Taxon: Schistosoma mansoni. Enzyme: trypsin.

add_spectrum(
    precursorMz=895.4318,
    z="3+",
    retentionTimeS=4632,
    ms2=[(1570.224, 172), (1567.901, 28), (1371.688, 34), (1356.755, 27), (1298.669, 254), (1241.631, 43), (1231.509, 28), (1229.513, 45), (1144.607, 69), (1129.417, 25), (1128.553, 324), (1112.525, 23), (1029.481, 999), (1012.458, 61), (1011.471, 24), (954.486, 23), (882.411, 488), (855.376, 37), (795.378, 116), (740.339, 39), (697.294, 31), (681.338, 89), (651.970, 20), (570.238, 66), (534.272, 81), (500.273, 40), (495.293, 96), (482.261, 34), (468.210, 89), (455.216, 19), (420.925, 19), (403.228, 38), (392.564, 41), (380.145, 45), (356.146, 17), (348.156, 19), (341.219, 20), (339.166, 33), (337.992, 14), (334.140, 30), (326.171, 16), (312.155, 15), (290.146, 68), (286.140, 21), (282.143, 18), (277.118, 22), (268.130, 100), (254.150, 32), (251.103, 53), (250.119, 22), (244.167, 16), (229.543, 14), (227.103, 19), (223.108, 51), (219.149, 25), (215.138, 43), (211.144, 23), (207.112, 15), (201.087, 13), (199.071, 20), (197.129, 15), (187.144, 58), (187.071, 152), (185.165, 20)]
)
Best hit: LTPSTPEEVDASSELVFSNFMIDR (confidence 99%)
PTMs: none
Elemental formula: C117H182N28O42S
Share of listed intensity explained: 65%
Bond coverage: 12 of 23
From protein: BCL domain-containing protein (A0A5K4EZG3)
Protein positions: 474-497
Protein's organism: Schistosoma mansoni
Stretches of unproven order: L1-T2, P3-T5, P6-V9, D10-E14, D23-R24
Matched peaks:
- 1029.481: y8
- 882.411: y7
- 1128.553: y9
- 187.071: int(DA)
- 795.378: y6
- 268.130: int(TPS-H2O)
- 681.338: y5
- 534.272: y4
- 290.146: y2
- 570.238: int(PEEVD)
- 1012.458: y8-NH3
- 187.144: a2
- 1241.631: y10
- 215.138: b2
- 500.273: b5
- 403.228: y3
- 482.261: b5-H2O
- 1011.471: y8-H2O
- 954.486: b9
- 286.140: int(TPS)
- 455.216: int(PEEV)
- 227.103: int(PE)
- 356.146: int(PEE)
- 197.129: b2-H2O